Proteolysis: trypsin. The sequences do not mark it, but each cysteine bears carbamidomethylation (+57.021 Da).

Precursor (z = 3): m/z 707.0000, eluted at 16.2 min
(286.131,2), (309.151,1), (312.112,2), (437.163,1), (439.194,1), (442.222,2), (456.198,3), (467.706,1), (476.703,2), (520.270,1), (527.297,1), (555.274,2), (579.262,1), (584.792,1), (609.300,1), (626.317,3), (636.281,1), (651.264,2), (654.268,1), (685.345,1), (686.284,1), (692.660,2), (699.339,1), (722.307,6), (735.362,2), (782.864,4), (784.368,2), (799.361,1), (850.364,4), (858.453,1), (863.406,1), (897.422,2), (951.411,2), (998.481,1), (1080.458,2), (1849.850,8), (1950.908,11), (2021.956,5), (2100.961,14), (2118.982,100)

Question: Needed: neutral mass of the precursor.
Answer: Evaluating 3 × (m/z − 1.00728) gives 2117.978 Da.

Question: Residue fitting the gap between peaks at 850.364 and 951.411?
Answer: For a gap of 101.047, the match is threonine (T), with residue mass 101.048.

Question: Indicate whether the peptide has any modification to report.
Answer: None.

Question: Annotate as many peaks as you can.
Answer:
ion	m/z
y5	651.264
y6 +A	722.307
y7 +Q	850.364
y8 +T	951.411
y9 +E	1080.458
y14(2+)	782.864
y17 +GEV	1849.850
y18 +T	1950.908
y19 +A	2021.956
b5	456.198
b6 +V	555.274
b7 +A	626.317
b11(2+)	520.270
b12(2+) +E	584.792
b14(2+) +TQ	699.339
b17(2+) +AEQ	863.406
y8-17(2+)	467.706
b4-18	309.151
precursor	2118.982

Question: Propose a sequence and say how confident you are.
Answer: PATGEVAGDKIETQAEQSCK (confident, 99%)

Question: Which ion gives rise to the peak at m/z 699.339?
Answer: m/z: 699.339 | Ion: b14(2+) | Description: the first 14 residues (PATGEVAGDKIETQ), charge 2+